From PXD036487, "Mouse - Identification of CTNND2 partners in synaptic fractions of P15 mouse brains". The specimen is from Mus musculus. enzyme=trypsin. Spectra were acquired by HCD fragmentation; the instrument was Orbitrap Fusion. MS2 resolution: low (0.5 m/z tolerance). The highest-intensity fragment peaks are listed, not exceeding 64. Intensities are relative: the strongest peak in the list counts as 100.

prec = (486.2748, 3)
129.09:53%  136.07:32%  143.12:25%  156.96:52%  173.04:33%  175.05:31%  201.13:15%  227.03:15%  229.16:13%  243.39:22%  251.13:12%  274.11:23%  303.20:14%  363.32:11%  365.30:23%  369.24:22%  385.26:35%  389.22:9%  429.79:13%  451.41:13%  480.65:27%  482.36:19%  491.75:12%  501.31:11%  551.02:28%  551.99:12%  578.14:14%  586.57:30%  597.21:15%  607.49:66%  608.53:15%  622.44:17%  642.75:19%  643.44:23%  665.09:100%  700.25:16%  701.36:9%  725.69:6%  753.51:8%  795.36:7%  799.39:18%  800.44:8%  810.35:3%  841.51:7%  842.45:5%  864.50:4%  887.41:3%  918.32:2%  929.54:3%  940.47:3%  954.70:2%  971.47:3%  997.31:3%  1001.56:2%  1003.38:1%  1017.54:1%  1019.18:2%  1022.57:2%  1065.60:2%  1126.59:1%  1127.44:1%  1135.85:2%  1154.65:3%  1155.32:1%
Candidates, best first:
1) KDLEIEVEGLRR 99%
Mods: none
Precursor mass error: -1.4 ppm
Precursor neutral mass: 1455.803 Da
Residues the ladder does not order: E6-E8, G9-L10
Fragment ions: 175.05 is y1, 227.03 is b2-NH3, 251.13 is y4²⁺, 429.79 is y7²⁺, 480.65 is parent-H2O³⁺, 501.31 is y4, 551.02 is y9²⁺, 607.49 is y10²⁺, 665.09 is y11²⁺, 810.35 is b7-NH3, 841.51 is y7-NH3, 842.45 is y7-NH3+i, 971.47 is y8, 1126.59 is b10